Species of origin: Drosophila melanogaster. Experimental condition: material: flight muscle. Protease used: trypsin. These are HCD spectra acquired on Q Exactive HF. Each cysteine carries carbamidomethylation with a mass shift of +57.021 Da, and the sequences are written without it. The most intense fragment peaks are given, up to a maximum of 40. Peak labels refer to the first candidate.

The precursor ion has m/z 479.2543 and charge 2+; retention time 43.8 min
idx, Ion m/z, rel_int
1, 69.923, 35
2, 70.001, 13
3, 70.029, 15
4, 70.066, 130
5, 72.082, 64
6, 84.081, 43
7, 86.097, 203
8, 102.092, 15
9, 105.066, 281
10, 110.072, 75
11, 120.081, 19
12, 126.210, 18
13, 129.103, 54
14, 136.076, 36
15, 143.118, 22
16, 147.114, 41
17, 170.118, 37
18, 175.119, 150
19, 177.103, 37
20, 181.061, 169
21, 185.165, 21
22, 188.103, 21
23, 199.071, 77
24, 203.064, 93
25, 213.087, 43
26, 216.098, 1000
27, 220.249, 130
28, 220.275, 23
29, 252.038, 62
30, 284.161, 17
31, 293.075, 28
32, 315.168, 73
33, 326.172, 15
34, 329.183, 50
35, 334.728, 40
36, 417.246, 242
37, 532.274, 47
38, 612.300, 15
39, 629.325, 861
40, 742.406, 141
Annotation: 175.119 y(1) +R, 417.246 y(3) +LE, 532.274 y(4) +D, 629.325 y(5) +P, 315.168 y(5)^2, 742.406 y(6) +I, 216.098 b(2) +SQ, 329.183 b(3) +I, 612.300 y(5)-NH3, 199.071 b(2)-NH3, 188.103 a(2), 213.087 PD internal, 326.172 IPD internal, 70.066 immonium P, 86.097 immonium L/I
First choice: SQIPDLER (confident, 99%)
Precursor mass error: +1.4 ppm; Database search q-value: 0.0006; Protein match: Prefoldin subunit 3 (mgr, Q9VGP6); Protein positions: 74-81; Residues the ladder does not order: S1-Q2, L6-E7